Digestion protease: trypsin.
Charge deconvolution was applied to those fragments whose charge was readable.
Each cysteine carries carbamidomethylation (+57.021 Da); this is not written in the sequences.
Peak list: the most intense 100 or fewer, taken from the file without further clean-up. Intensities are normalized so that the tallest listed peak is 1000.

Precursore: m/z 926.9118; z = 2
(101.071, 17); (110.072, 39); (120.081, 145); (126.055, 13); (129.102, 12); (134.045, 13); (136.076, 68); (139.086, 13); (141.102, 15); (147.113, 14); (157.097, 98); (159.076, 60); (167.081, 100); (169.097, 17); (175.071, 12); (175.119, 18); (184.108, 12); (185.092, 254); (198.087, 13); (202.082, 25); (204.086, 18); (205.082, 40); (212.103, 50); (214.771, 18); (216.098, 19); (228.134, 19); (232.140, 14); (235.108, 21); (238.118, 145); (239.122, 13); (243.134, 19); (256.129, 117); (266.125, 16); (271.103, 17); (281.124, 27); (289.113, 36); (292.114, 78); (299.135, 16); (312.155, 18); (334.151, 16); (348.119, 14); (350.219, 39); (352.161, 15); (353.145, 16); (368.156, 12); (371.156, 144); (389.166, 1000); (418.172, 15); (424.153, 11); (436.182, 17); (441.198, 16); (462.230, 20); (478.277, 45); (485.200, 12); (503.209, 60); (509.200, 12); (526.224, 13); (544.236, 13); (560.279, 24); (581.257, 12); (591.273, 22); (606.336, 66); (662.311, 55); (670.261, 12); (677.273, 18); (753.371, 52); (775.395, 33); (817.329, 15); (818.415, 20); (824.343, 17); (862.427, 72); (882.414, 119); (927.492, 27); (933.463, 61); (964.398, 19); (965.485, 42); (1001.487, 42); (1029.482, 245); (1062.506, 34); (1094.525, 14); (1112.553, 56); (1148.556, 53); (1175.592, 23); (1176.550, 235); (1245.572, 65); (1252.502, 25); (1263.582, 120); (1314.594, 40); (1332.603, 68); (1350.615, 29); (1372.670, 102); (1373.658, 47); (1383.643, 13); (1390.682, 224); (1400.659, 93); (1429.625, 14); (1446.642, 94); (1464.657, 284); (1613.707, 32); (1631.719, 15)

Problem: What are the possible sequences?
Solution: VLHQQM(ox)EFFSSNPSAD
Probability: 99%

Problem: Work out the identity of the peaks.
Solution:
ion	m/z
y4	389.166
b12	1464.657
internal-PS	185.092
b8	1029.482
b9	1176.550
imm F	120.081
internal-PSA-H2O	238.118
y4-H2O	371.156
b10	1263.582
b7	882.414
internal-PSA	256.129
internal-PS-H2O	167.081
internal-PS-CO	157.097
b12-H2O	1446.642
b12-CH4SO	1400.659
y3	292.114
b11-H2O	1332.603
b5	606.336
b10-H2O	1245.572
y5	503.209
internal-SA	159.076
b9-CH4SO	1112.553
a9	1148.556
b6	753.371
internal-NP	212.103
b4	478.277
a8	1001.487
b8-CH4SO	965.485
y2	205.082
b3	350.219
imm H	110.072
internal-SSN	289.113
b11	1350.615
internal-SNP-H2O	281.124
internal-SN	202.082
internal-FS	235.108
b7-CH4SO	818.415
y7	677.273
internal-FSSN	436.182
internal-SSN-H2O	271.103
imm Q	101.071
y8	824.343
internal-HQ	266.125
internal-SNP	299.135
b14-NH3	1631.719
y1	134.045
internal-PSA-H2O isotope	239.122
y5-H2O	485.200
internal-SS	175.071
internal-NP-CO	184.108
internal-M(ox)EF	424.153

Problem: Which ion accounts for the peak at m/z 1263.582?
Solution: The m/z 1263.582 peak is b10, meaning the first 10 residues (VLHQQMEFFS), charge 1+.

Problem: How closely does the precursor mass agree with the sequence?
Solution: That is an error of -0.4 ppm, since the calculated m/z is 926.9122.

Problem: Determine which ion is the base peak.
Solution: The m/z 389.166 peak is y4, meaning the last 4 residues (PSAD), charge 1+.

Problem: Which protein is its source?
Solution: Vesicle-associated membrane protein 714 isoform X1 (LOC104237012, A0A1U7XR09, Nicotiana sylvestris), residues 110 to 125 (not unique: other genes encoding it, 2).